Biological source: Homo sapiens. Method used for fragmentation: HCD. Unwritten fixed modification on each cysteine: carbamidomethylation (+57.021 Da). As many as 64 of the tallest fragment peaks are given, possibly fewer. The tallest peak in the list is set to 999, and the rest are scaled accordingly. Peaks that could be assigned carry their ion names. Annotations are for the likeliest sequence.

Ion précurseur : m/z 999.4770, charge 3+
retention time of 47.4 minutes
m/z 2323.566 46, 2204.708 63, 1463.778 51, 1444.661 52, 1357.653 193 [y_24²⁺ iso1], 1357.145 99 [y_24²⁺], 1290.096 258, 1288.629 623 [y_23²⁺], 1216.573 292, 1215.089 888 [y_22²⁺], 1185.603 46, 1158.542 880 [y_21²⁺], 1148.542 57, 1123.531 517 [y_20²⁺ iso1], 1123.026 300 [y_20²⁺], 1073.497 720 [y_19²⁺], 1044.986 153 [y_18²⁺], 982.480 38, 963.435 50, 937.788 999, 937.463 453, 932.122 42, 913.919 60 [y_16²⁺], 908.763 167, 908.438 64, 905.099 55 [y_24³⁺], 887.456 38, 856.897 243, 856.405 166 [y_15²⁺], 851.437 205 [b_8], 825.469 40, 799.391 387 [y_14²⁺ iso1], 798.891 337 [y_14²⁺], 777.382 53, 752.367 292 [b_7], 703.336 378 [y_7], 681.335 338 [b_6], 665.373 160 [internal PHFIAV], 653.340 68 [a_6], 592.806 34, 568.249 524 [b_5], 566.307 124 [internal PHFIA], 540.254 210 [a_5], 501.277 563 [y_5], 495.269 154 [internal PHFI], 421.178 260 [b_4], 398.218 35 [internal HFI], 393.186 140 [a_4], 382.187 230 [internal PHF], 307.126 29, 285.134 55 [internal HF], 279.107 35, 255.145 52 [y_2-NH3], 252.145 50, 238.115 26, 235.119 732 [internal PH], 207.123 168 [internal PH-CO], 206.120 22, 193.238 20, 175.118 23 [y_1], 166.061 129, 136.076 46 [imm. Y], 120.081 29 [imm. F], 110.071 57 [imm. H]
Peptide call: GEPHFIAVGYVDDTQFVRFDSDAASPR (confidence 99%)
Calculated monoisotopic mass: 2995.4100 Da
Explained intensity: 75%
Bonds covered: 13 of 26
Neutral mass: 2995.409 Da
Order not shown by the fragments: G1-P3, Y10-V11, T14-D20, S21-D22, A23-P26